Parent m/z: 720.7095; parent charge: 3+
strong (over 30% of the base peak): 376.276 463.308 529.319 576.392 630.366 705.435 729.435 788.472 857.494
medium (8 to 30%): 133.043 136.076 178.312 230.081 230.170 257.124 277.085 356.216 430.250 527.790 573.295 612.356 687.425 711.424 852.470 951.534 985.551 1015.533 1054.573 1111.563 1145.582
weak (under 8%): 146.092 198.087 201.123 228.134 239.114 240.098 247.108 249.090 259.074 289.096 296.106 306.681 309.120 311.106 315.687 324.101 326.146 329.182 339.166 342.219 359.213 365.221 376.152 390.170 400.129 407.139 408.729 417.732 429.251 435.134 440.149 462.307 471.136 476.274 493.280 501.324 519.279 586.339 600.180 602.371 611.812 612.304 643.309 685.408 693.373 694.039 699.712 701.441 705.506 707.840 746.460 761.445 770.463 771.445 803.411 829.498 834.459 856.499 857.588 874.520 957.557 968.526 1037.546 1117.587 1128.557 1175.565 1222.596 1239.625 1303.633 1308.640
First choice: [+229.1629]-EAVTVQQC[+57.0215]YM[+15.9949]ELSK[+229.1629] (99%)
Modified residues: a TMT 6/10/11-plex tag on the N-terminus, carbamidomethylation on C8, oxidation on M10 and a TMT 6/10/11-plex tag on K14; Elemental formula: C87[13C]8H156N20[15N]2O30S2; Mass error: +2.7 ppm; Share of listed intensity explained: 79%; Bonds covered: 13 of 13; Source protein: UDP-arabinopyranose mutase 1 (RGP1, Q9SRT9); Protein positions: 308-321; Precursor neutral mass: 2159.107 Da; Order not fixed by the main ion series: none
Peak labels: 133.043 -> immonium C(cam); 136.076 -> immonium Y; 201.123 -> int. VT; 228.134 -> int. VQ; 230.170 -> whole tag; 249.090 -> int. M[+15.9949]E-CO; 257.124 -> int. QQ; 259.074 -> int. M[+15.9949]E-H2O; 277.085 -> int. M[+15.9949]E; 289.096 -> int. QC[+57.0215]; 296.106 -> int. C[+57.0215]Y-CO; 311.106 -> int. YM[+15.9949]; 324.101 -> int. C[+57.0215]Y; 329.182 -> int. TVQ; 359.213 -> b1; 376.276 -> y1; 390.170 -> int. M[+15.9949]EL; 417.732 -> y5-H2O(2+); 430.250 -> b2; 440.149 -> int. YM[+15.9949]E; 463.308 -> y2; 471.136 -> int. C[+57.0215]YM[+15.9949]; 501.324 -> a3; 529.319 -> b3; 576.392 -> y3; 600.180 -> int. C[+57.0215]YM[+15.9949]E; 602.371 -> a4; 612.356 -> b4-H2O; 630.366 -> b4; 643.309 -> y8-H2O(2+); 687.425 -> y4-H2O; 701.441 -> a5; 705.435 -> y4; 711.424 -> b5-H2O; 729.435 -> b5; 788.472 -> y5-CH4SO; 829.498 -> a6; 834.459 -> y5-H2O; 852.470 -> y5; 857.494 -> b6; 951.534 -> y6-CH4SO; 957.557 -> a7; 968.526 -> b7-NH3; 985.551 -> b7; 1015.533 -> y6; 1111.563 -> y7-CH4SO; 1117.587 -> a8; 1128.557 -> b8-NH3; 1145.582 -> b8; 1175.565 -> y7; 1239.625 -> y8-CH4SO; 1303.633 -> y8; 1308.640 -> b9

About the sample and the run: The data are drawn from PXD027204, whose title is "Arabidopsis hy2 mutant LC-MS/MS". Organism of origin: Arabidopsis thaliana. Conditions of this sample: strain: Col-4; material: seedlings; genotype: wild type; medium: half-strength Murashige and Skoog, 1% sucrose, agar; fraction: 5. For digestion, trypsin was used. Instrument and fragmentation method: Orbitrap Fusion Lumos, HCD.